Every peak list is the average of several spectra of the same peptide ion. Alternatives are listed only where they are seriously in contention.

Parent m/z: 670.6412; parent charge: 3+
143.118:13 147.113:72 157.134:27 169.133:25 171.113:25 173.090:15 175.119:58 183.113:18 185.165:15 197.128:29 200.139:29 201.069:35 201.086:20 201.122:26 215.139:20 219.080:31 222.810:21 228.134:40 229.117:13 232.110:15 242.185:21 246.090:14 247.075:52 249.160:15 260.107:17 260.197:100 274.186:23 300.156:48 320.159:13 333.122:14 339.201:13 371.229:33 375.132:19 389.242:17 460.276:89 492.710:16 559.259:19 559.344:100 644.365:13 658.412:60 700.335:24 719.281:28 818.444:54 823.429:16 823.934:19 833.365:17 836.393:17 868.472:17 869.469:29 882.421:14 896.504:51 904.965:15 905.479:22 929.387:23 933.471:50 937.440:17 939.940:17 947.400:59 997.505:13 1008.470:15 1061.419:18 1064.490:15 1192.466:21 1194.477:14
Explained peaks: 147.113 y1; 260.197 y2; 389.242 y3; 460.276 y4; 559.344 y5; 658.412 y6; 818.444 y7; 933.471 y8; 882.421 y15^2; 939.940 y16^2; 247.075 b2; 719.281 b6; 1192.466 b10; 242.185 y2-H2O; 371.229 y3-H2O; 929.387 b8-NH3; 219.080 a2; 333.122 a3; 143.118 int. VA-CO; 171.113 int. VA; 173.090 int. AE-CO; 200.139 int. LN-CO; 201.086 int. AE; 201.122 int. DL-CO; 228.134 int. LN; 229.117 int. DL; 232.110 int. C(cam)V-CO; 246.090 int. NM; 260.107 int. C(cam)V; 300.156 int. VAE; 375.132 int. DC(cam)V
Best match: MDNSRDLNMDC(cam)VVAEIK
Match confidence: 0.99
Formula: C80H136N24O30S3 | Explained intensity: 60% | Order taken from the database: N3-D6, L7-M9

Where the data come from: Species: Escherichia coli. Ions fragmented via HCD.